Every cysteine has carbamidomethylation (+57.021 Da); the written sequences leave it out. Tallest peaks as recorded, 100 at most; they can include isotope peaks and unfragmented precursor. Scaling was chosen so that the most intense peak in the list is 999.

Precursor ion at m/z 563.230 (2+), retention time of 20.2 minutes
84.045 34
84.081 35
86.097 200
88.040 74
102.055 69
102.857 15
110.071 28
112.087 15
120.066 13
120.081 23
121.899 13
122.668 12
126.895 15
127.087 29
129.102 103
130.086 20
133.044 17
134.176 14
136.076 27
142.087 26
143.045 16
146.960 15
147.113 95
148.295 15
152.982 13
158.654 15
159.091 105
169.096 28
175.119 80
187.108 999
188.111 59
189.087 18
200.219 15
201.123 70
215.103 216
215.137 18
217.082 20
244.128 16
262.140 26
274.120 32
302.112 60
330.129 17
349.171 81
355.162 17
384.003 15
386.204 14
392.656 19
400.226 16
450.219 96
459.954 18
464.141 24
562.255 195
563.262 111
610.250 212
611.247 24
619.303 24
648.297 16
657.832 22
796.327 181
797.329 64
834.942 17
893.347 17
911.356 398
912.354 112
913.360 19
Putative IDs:
* DVDWCTSDK - 99%
PTMs: only the fixed ones | Theoretical neutral mass: 1124.4444 Da | Taxon: Homo sapiens | Order not fixed by the main ion series: D1-V2
Ion assignments:
a_2 187.108
y_7 911.356
b_2 215.103
y_5 610.250
y_6 796.327
y_7 isotope 912.354
imm(W) 159.091
y_1-H2O 129.102
y_4 450.219
y_1 147.113
y_3 349.171
a_1 88.040
y_6 isotope 797.329
internal DW 302.112
a_2 isotope 188.111
imm(K-NH3) 84.081
internal DW-CO 274.120
y_2 262.140
internal CTSD 464.141
y_1-NH3 130.086
y_7 2nd isotope 913.360
internal TS 189.087
y_7-H2O 893.347
b_3 330.129
imm(C(cam)) 133.044
y_2-H2O 244.128

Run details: Derived from Homo sapiens. Conditions of this sample: run type: fraction series; strain: Hep3B; material: cells; health: hepatocellular carcinoma; method: Q Exactive, data-dependent LC-MS/MS; fraction: fraction 15. Spectra were acquired by HCD fragmentation.